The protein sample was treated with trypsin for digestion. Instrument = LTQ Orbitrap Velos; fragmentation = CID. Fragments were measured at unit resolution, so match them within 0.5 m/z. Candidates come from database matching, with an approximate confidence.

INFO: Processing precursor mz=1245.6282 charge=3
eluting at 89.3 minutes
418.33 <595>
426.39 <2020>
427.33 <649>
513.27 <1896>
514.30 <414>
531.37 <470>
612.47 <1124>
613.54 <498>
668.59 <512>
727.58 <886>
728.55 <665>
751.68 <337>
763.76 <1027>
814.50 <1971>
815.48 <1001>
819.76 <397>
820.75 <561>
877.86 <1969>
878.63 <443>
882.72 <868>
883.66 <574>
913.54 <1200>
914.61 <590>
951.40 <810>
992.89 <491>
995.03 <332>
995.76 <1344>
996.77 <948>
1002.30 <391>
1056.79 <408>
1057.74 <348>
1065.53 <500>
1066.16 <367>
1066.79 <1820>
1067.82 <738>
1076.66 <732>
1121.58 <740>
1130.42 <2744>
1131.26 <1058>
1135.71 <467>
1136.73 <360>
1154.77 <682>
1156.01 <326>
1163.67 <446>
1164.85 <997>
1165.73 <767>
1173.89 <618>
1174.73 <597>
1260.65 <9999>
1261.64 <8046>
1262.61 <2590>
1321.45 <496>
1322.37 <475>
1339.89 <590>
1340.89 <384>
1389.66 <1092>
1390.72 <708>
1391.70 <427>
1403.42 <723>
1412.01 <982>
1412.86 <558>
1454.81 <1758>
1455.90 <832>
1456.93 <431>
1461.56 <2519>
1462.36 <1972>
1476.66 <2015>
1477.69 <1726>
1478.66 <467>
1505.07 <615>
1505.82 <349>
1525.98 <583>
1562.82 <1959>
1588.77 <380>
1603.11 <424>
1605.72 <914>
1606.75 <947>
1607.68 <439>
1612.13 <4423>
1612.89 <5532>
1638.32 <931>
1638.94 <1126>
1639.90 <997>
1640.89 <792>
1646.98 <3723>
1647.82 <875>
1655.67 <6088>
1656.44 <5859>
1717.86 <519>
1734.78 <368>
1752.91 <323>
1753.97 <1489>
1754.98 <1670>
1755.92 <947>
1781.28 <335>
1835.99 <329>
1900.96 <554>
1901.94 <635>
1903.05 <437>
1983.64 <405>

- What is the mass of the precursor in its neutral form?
  The expression (m/z − 1.00728) × 3 evaluates to 3733.863 Da.

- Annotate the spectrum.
  y(4) at 426.39, y(5) at 513.27, y(6) at 612.47, y(8) at 814.50, y(9) at 913.54, y(10) at 1076.66, y(11) at 1163.67, y(12) at 1260.65, y(13) at 1389.66, y(14) at 1476.66, y(15) at 1605.72, b(1) at 418.33, b(2) at 531.37, b(3) at 668.59, b(5) at 882.72, b(6) at 995.76, b(7) at 1066.79, b(10) at 1339.89, b(11) at 1454.81, b(12)(2+) at 763.76, b(13) at 1638.94, b(14) at 1753.97, b(14)(2+) at 877.86, b(15) at 1900.96, b(15)(2+) at 951.40, b(17)(2+) at 1065.53, b(18)(2+) at 1130.42, b(23)(2+) at 1412.01, b(24)(2+) at 1461.56, b(27)(2+) at 1612.13, b(28)(2+) at 1655.67, y(15)-17 at 1588.77, b(8)-18 at 1135.71, b(19)-18(2+) at 1164.85, y(4)+i at 427.33, y(5)+i at 514.30, y(6)+i at 613.54, y(8)+i at 815.48, b(5)+i at 883.66, y(9)+i at 914.61, b(6)+i at 996.77, b(7)+i at 1067.82, b(8)-18+i at 1136.73, y(12)+i at 1261.64, b(10)+i at 1340.89, y(13)+i at 1390.72, b(11)+i at 1455.90, y(14)+i at 1477.69, y(15)+i at 1606.75, b(13)+i at 1639.90, b(14)+i at 1754.98, b(15)+i at 1901.94

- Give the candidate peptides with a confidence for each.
  [+304.2054]-ILHTLLASGEDALDFTQESEPSYVSDVSPPGR
Estimated probability: 0.99
Other contenders: none close

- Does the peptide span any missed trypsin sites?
  None were missed.

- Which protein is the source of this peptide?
  Nuclear pore complex protein Nup93 (Nup93, Q66HC5, Rattus norvegicus), residues 144 to 175.

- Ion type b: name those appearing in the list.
  b1, b2, b3, b5, b6, b7, b10, b11, b12, b13, b14, b15, b17, b18, b23, b24, b27 and b28.